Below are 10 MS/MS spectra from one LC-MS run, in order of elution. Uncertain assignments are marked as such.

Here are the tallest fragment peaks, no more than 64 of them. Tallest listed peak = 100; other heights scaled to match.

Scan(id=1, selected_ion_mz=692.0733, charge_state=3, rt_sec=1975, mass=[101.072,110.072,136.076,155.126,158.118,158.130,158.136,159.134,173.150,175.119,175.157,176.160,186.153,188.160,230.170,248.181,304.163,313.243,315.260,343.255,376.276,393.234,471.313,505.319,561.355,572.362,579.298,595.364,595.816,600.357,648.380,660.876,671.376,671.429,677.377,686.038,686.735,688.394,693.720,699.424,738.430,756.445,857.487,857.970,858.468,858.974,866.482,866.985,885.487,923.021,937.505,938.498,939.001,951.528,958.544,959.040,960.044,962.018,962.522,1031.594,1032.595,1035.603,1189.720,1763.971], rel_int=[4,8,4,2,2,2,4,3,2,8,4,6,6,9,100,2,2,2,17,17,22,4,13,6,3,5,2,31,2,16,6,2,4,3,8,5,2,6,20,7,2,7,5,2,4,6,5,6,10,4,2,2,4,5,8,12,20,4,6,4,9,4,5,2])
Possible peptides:
- [TMT6plex]-IQEVGEPSK[TMT6plex]E[Methyl]EK[TMT6plex] 0.90
Mass error: +2.6 ppm; Bonds covered: 9 of 11; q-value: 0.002; Neutral mass: 2073.198 Da
Ion assignments:
m/z 376.276: y1
m/z 505.319: y2
m/z 648.380: y3
m/z 1189.720: y6
m/z 595.364: y6^2+
m/z 688.394: y8^2+
m/z 866.482: y11^2+
m/z 343.255: b1
m/z 471.313: b2
m/z 600.357: b3
m/z 699.424: b4
m/z 756.445: b5
m/z 885.487: b6
m/z 857.970: y11-NH3^2+
m/z 738.430: b5-H2O
m/z 315.260: a1
m/z 572.362: a3
m/z 671.429: a4
m/z 101.072: imm. Q
m/z 230.170: whole tag
m/z 866.985: y11^2+ isotope

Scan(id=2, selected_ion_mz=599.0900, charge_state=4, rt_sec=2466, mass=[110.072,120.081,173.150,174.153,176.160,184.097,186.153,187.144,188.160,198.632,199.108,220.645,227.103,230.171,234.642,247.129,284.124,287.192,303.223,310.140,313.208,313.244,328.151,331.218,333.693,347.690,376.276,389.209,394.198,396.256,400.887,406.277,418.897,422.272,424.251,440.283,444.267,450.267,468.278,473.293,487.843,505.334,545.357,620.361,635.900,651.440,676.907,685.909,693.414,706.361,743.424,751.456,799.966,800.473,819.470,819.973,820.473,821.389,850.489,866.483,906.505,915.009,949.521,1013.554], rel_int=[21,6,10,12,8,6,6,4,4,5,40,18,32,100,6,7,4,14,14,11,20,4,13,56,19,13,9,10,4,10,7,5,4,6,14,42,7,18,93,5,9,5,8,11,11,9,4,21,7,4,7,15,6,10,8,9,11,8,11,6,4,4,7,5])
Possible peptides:
- [TMT6plex]-THPETLDK[TMT6plex]FDK[Succinyl]FK[TMT6plex] 0.90
Mass error: +2.6 ppm; Bonds covered: 11 of 12; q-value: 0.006; Neutral mass: 2392.331 Da
Ion assignments:
m/z 376.276: y1
m/z 751.456: y3
m/z 866.483: y4
m/z 1013.554: y5
m/z 685.909: y6^2+
m/z 743.424: y7^2+
m/z 799.966: y8^2+
m/z 850.489: y9^2+
m/z 915.009: y10^2+
m/z 331.218: b1
m/z 468.278: b2
m/z 234.642: b2^2+
m/z 347.690: b4^2+
m/z 505.334: y2-H2O
m/z 676.907: y6-H2O^2+
m/z 906.505: y10-NH3^2+
m/z 450.267: b2-H2O
m/z 389.209: b5-H2O^2+
m/z 303.223: a1
m/z 440.283: a2
m/z 199.108: internal PE-CO
m/z 227.103: internal PE
m/z 310.140: internal PET-H2O
m/z 328.151: internal PET
m/z 473.293: internal DK[TMT6plex]
m/z 620.361: internal DK[TMT6plex]F
m/z 110.072: imm. H
m/z 120.081: imm. F
m/z 230.171: whole tag
m/z 800.473: y8^2+ isotope

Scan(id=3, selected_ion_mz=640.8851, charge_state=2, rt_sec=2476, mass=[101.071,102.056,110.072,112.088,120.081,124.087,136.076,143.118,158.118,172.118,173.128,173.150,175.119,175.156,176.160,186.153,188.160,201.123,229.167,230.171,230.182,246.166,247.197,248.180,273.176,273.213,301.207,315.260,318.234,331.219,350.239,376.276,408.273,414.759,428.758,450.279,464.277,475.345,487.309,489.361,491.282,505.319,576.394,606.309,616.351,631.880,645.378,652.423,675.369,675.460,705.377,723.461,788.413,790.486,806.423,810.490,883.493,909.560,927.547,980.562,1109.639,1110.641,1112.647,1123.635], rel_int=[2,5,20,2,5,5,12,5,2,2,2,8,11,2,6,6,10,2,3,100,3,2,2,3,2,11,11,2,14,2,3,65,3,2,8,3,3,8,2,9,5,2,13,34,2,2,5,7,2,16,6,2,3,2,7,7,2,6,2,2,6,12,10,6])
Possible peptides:
- [TMT6plex]-AW[Trp->Kynurenin]DVTVK[TMT6plex] 0.90
Mass error: +1.1 ppm; Bonds covered: 6 of 6; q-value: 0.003; Neutral mass: 1279.756 Da
Ion assignments:
m/z 376.276: y1
m/z 475.345: y2
m/z 576.394: y3
m/z 675.460: y4
m/z 790.486: y5
m/z 980.562: y6
m/z 301.207: b1
m/z 491.282: b2
m/z 606.309: b3
m/z 705.377: b4
m/z 806.423: b5
m/z 788.413: b5-H2O
m/z 273.213: a1
m/z 631.880: parent-H2O^2+
m/z 230.171: whole tag

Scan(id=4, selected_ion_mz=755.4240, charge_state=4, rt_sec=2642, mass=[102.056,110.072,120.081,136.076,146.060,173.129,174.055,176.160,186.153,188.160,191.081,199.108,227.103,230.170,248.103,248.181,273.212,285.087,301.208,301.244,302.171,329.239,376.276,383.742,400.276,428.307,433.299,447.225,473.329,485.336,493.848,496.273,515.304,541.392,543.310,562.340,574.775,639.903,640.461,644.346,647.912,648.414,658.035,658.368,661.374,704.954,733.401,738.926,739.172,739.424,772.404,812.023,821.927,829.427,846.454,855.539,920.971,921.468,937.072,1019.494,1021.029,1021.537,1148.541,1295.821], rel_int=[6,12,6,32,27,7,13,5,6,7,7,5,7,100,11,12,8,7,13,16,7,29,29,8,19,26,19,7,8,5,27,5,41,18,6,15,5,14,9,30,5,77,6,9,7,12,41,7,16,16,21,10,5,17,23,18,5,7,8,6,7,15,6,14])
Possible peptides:
- [TMT6plex]-AVDEQGWEYSITIPPDRK[TMT6plex]PK[TMT6plex] with an M+2 precursor 0.99
Bonds covered: 14 of 19; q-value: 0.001; Neutral mass: 3017.667 Da (M+2 peak)
Ion assignments:
m/z 376.276: y1
m/z 473.329: y2
m/z 493.848: y4^2+
m/z 1295.821: y7
m/z 648.414: y7^2+
m/z 704.954: y8^2+
m/z 812.023: y10^2+
m/z 855.539: y11^2+
m/z 937.072: y12^2+
m/z 301.208: b1
m/z 400.276: b2
m/z 515.304: b3
m/z 644.346: b4
m/z 772.404: b5
m/z 829.427: b6
m/z 485.336: y4-NH3^2+
m/z 639.903: y7-NH3^2+
m/z 273.212: a1
m/z 302.171: internal SIT
m/z 102.056: imm. E
m/z 136.076: imm. Y
m/z 230.170: whole tag

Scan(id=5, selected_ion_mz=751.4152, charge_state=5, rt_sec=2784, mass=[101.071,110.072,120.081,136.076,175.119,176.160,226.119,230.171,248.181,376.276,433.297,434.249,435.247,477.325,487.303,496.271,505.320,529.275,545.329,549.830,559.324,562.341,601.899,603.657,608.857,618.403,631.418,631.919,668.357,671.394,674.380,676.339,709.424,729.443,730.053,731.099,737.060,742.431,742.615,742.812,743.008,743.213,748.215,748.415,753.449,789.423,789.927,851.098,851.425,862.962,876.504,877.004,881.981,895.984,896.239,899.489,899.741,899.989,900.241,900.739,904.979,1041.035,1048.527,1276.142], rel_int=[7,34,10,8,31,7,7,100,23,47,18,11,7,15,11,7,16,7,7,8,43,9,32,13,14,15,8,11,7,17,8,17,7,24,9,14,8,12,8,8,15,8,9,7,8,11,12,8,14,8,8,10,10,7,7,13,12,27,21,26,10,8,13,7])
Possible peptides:
- [TMT6plex]-GRPTPEITW[Dioxidation]SK[TMT6plex]EEGEFTDK[TMT6plex]VQIEK[TMT6plex] 0.35
Neutral mass: 3752.040 Da
Ion assignments:
m/z 376.276: y1
m/z 505.320: y2
m/z 618.403: y3
m/z 601.899: y6^2+
m/z 876.504: y11^2+
m/z 434.249: b6^2+
m/z 730.053: b15^3+
m/z 1276.142: b18^2+
m/z 851.098: b18^3+
m/z 729.443: y4-NH3
m/z 101.071: imm. Q
m/z 120.081: imm. F
m/z 230.171: whole tag
m/z 851.425: b18^3+ isotope
m/z 877.004: y11^2+ isotope

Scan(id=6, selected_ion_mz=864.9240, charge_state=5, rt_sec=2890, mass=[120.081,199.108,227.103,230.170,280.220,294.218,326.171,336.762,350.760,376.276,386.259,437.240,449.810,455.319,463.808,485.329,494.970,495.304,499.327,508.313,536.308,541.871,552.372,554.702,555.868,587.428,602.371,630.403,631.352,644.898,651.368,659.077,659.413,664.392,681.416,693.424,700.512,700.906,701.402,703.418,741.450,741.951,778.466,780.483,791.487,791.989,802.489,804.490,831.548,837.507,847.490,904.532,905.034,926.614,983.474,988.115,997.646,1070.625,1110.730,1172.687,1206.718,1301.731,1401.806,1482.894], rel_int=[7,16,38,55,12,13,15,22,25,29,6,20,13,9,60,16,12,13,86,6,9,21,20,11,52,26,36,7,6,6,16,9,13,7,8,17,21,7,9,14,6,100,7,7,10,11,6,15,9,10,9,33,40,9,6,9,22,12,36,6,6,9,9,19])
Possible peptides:
- [TMT6plex]-K[TMT6plex]IPEAIPPK[TMT6plex]PESPPLEVPEVPPK[TMT6plex]EVTPEK[TMT6plex] with an M+3 precursor 0.99
Bonds covered: 17 of 28; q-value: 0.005; Neutral mass: 4319.584 Da (M+3 peak)
Ion assignments:
m/z 376.276: y1
m/z 602.371: y3
m/z 703.418: y4
m/z 802.489: y5
m/z 644.898: y7^2+
m/z 693.424: y8^2+
m/z 1482.894: y9
m/z 741.951: y9^2+
m/z 494.970: y9^3+
m/z 791.487: y10^2+
m/z 904.532: y12^2+
m/z 587.428: b1
m/z 294.218: b1^2+
m/z 700.512: b2
m/z 350.760: b2^2+
m/z 926.614: b4
m/z 463.808: b4^2+
m/z 997.646: b5
m/z 499.327: b5^2+
m/z 1110.730: b6
m/z 555.868: b6^2+
m/z 831.548: b9^2+
m/z 554.702: b9^3+
m/z 988.115: b12^2+
m/z 659.077: b12^3+
m/z 804.490: b16^3+
m/z 837.507: b17^3+
m/z 847.490: y11-NH3^2+
m/z 199.108: internal TP
m/z 227.103: internal PE
m/z 326.171: internal EVP
m/z 437.240: internal PPLE
m/z 455.319: internal PK[TMT6plex]
m/z 536.308: internal PPLEV
m/z 552.372: internal PPK[TMT6plex]
m/z 681.416: internal PK[TMT6plex]PE
m/z 778.466: internal PPK[TMT6plex]PE
m/z 780.483: internal PPK[TMT6plex]EV
m/z 230.170: whole tag
m/z 495.304: y9^3+ isotope
m/z 659.413: b12^3+ isotope
m/z 791.989: y10^2+ isotope
m/z 905.034: y12^2+ isotope

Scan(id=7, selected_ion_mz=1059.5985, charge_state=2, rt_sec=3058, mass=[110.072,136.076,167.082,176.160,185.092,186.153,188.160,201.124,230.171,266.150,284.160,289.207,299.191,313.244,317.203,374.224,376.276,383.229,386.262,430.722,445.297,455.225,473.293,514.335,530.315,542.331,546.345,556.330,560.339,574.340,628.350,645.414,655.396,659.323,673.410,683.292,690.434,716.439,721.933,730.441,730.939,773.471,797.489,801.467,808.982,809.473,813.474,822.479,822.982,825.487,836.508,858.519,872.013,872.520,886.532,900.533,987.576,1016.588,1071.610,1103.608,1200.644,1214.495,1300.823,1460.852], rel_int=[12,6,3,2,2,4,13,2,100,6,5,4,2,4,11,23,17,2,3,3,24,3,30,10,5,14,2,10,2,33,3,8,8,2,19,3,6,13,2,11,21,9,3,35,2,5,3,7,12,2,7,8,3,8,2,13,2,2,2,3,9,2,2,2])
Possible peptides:
- [TMT6plex]-SGVTVQVW[Oxidation]K[TMT6plex]PSVVEE 0.75
Neutral mass: 2117.182 Da
Ion assignments:
m/z 659.323: y6
m/z 1016.588: y7
m/z 317.203: b1
m/z 374.224: b2
m/z 473.293: b3
m/z 574.340: b4
m/z 673.410: b5
m/z 801.467: b6
m/z 900.533: b7
m/z 730.441: b9^2+
m/z 822.479: b11^2+
m/z 872.013: b12^2+
m/z 1200.644: y8-H2O
m/z 556.330: b4-H2O
m/z 655.396: b5-H2O
m/z 813.474: b11-H2O^2+
m/z 289.207: a1
m/z 445.297: a3
m/z 546.345: a4
m/z 645.414: a5
m/z 773.471: a6
m/z 167.082: internal PS-H2O
m/z 185.092: internal PS
m/z 201.124: internal VT
m/z 266.150: internal PSV-H2O
m/z 284.160: internal PSV
m/z 383.229: internal PSVV
m/z 560.339: internal W[Oxidation]K[TMT6plex]
m/z 230.171: whole tag
m/z 822.982: b11^2+ isotope

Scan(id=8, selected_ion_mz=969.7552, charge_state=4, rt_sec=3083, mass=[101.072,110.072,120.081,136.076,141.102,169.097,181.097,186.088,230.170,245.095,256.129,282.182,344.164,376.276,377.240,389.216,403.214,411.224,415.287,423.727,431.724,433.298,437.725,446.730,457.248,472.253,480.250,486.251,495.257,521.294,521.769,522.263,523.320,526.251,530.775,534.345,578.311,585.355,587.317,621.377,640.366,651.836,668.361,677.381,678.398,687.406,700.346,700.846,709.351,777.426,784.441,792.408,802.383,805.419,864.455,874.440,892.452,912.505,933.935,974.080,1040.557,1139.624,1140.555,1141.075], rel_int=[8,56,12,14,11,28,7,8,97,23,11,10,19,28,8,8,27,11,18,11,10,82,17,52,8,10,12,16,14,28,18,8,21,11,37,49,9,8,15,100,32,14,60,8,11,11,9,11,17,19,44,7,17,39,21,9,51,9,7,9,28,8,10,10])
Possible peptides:
- [TMT6plex]-FGSFHSPALEDADFDGK[TMT6plex]PM[Oxidation]VLVAGQYSTGK[TMT6plex] with an M+1 precursor 0.90
- [TMT6plex]-FGSFHSPALEDADFDGK[TMT6plex]P[Oxidation]MVLVAGQYSTGK[TMT6plex] with an M+1 precursor 0.10
The site of the modification is ambiguous.
Bonds covered: 19 of 29; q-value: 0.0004; Neutral mass: 3874.992 Da (M+1 peak)
Ion assignments (best match):
m/z 376.276: y1
m/z 433.298: y2
m/z 534.345: y3
m/z 621.377: y4
m/z 784.441: y5
m/z 912.505: y6
m/z 1040.557: y8
m/z 1139.624: y9
m/z 377.240: b1
m/z 521.294: b3
m/z 668.361: b4
m/z 805.419: b5
m/z 403.214: b5^2+
m/z 892.452: b6
m/z 446.730: b6^2+
m/z 495.257: b7^2+
m/z 530.775: b8^2+
m/z 587.317: b9^2+
m/z 651.836: b10^2+
m/z 709.351: b11^2+
m/z 802.383: b13^2+
m/z 415.287: y2-H2O
m/z 874.440: b6-H2O
m/z 437.725: b6-H2O^2+
m/z 486.251: b7-H2O^2+
m/z 521.769: b8-H2O^2+
m/z 578.311: b9-H2O^2+
m/z 700.346: b11-H2O^2+
m/z 640.366: a4
m/z 777.426: a5
m/z 864.455: a6
m/z 141.102: internal PA-CO
m/z 169.097: internal PA
m/z 186.088: internal GQ
m/z 245.095: internal PM[Oxidation]
m/z 256.129: internal SPA
m/z 282.182: internal PAL
m/z 344.164: internal PM[Oxidation]V
m/z 411.224: internal PALE
m/z 457.248: internal PM[Oxidation]VL
m/z 526.251: internal PALED
m/z 677.381: internal FDGK[TMT6plex]
m/z 101.072: imm. Q
m/z 110.072: imm. H
m/z 120.081: imm. F
m/z 136.076: imm. Y
m/z 230.170: whole tag
m/z 700.846: b11-H2O^2+ isotope

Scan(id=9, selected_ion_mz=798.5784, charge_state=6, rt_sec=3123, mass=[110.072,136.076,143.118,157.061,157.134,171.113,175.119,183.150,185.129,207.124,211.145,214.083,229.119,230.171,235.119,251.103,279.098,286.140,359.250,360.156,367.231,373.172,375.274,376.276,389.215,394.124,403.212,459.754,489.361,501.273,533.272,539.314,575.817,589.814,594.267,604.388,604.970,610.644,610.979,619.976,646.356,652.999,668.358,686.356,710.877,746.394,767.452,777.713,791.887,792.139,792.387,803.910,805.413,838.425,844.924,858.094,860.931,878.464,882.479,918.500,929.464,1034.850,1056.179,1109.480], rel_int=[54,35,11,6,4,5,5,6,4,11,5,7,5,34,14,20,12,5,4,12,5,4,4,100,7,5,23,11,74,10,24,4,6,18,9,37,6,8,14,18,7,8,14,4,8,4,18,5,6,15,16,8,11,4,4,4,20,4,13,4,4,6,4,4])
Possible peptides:
- [TMT6plex]-HTAEHLM[Oxidation]LLEADNHVVNC[Carbamidomethyl]LQPHPFDPILASSGIDYDIK[TMT6plex] with an M+2 precursor 0.95
Bonds covered: 19 of 37; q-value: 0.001; Neutral mass: 4785.427 Da (M+2 peak)
Ion assignments:
m/z 376.276: y1
m/z 489.361: y2
m/z 604.388: y3
m/z 767.452: y4
m/z 882.479: y5
m/z 367.231: b1
m/z 539.314: b3
m/z 668.358: b4
m/z 805.413: b5
m/z 403.212: b5^2+
m/z 918.500: b6
m/z 459.754: b6^2+
m/z 533.272: b7^2+
m/z 589.814: b8^2+
m/z 646.356: b9^2+
m/z 710.877: b10^2+
m/z 746.394: b11^2+
m/z 803.910: b12^2+
m/z 860.931: b13^2+
m/z 929.464: b14^2+
m/z 619.976: b14^3+
m/z 652.999: b15^3+
m/z 359.250: y1-NH3
m/z 143.118: internal GI-CO
m/z 157.134: internal LA-CO
m/z 171.113: internal GI
m/z 183.150: internal PI-CO
m/z 185.129: internal LA
m/z 207.124: internal PH-CO
m/z 211.145: internal PI
m/z 229.119: internal ID
m/z 235.119: internal PH
m/z 251.103: internal DY-CO
m/z 279.098: internal DY
m/z 286.140: internal GID
m/z 360.156: internal PFD
m/z 373.172: internal SGID
m/z 394.124: internal DYD
m/z 594.267: internal PHPFD
m/z 110.072: imm. H
m/z 136.076: imm. Y
m/z 230.171: whole tag

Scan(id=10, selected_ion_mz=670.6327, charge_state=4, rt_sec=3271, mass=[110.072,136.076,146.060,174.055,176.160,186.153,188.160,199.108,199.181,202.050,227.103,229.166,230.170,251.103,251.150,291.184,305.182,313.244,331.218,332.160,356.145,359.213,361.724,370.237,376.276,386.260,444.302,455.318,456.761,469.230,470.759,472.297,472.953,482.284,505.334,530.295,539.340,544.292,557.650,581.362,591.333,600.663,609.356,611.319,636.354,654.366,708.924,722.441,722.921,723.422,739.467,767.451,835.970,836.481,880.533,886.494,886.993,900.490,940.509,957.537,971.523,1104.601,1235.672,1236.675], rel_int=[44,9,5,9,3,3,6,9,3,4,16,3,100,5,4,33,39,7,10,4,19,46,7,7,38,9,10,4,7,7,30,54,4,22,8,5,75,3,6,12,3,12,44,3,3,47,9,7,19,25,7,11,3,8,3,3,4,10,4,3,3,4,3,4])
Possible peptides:
- [TMT6plex]-EIHLW[Dioxidation]FK[TMT6plex]PEELIDYK[TMT6plex] 0.90
Mass error: +3.3 ppm; Bonds covered: 13 of 14; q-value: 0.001; Neutral mass: 2678.502 Da
Ion assignments:
m/z 376.276: y1
m/z 539.340: y2
m/z 654.366: y3
m/z 767.451: y4
m/z 880.533: y5
m/z 1235.672: y8
m/z 1104.601: y13^2+
m/z 359.213: b1
m/z 472.297: b2
m/z 609.356: b3
m/z 305.182: b3^2+
m/z 722.441: b4
m/z 361.724: b4^2+
m/z 940.509: b5
m/z 470.759: b5^2+
m/z 544.292: b6^2+
m/z 722.921: b7^2+
m/z 482.284: b7^3+
m/z 835.970: b9^2+
m/z 557.650: b9^3+
m/z 900.490: b10^2+
m/z 600.663: b10^3+
m/z 636.354: y3-H2O
m/z 331.218: a1
m/z 444.302: a2
m/z 581.362: a3
m/z 199.108: internal PE-CO
m/z 227.103: internal PE
m/z 251.150: internal IH
m/z 332.160: internal LW[Dioxidation]
m/z 356.145: internal PEE
m/z 455.318: internal K[TMT6plex]P
m/z 469.230: internal PEEL
m/z 505.334: internal FK[TMT6plex]
m/z 110.072: imm. H
m/z 136.076: imm. Y
m/z 230.170: whole tag
m/z 723.422: b7^2+ isotope
m/z 1236.675: y8 isotope

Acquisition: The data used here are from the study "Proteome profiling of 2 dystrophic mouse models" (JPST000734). Sample: Mus musculus. Experimental condition: strain: C57BL/6 background; material: tibialis anterior muscle; health: mixed: healthy and Duchenne muscular dystrophy models; time: 16 weeks of age; multiplexed genotypes: wild type, mdx, mdx52 (3 mice each); fraction: IEF fraction 72. The enzyme used for digestion was trypsin. Fragmentation by HCD; spectra measured on Q Exactive.